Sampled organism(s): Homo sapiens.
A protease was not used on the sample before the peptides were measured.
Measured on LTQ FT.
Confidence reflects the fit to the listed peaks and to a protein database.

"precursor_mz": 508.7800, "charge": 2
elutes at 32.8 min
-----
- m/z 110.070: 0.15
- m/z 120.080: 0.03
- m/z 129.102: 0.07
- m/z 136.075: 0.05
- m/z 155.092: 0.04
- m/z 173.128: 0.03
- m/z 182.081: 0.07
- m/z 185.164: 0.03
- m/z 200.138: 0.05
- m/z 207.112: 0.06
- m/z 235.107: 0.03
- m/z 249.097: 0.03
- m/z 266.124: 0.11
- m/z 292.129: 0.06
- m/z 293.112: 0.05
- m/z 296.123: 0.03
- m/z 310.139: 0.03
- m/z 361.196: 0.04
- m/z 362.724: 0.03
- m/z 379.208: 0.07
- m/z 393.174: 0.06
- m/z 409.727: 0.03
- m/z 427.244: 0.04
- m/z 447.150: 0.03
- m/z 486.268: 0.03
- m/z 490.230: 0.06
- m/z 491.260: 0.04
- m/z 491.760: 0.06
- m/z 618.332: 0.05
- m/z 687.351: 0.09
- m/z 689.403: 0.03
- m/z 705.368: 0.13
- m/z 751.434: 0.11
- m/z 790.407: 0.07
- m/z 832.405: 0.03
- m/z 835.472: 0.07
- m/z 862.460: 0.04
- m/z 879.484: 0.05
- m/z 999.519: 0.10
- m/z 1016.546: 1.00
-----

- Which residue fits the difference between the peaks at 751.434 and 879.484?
  That is a gap of 128.050, so it matches glutamine (Q) (residue mass 128.059).

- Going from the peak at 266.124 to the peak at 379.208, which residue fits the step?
  That is a gap of 113.084, so it matches leucine or isoleucine (L/I) (residue mass 113.084).

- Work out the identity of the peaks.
  y1 +Y: 182.081
y2 +Q: 310.139
y6: 751.434
y7 +Q: 879.484
b2 +HQ: 266.124
b3 +I: 379.208
b7: 835.472
y2-H2O: 292.129
y2-NH3: 293.112
y7-NH3: 862.460
b2-NH3: 249.097
b3-H2O: 361.196
b6-H2O: 689.403
b7-NH3++: 409.727
precursor: 1016.546
imm H: 110.070
imm Y: 136.075

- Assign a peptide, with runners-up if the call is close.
    HQIKSLQY (confidence 0.99)

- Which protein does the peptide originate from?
  WD repeat-containing protein 70 (WDR70, Q9NW82), residues 230 to 237.

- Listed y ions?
  y1, y2, y6 and y7.

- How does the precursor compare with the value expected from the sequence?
  Against the calculated m/z of 508.7798, the error is +0.4 ppm.

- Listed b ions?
  b2, b3 and b7.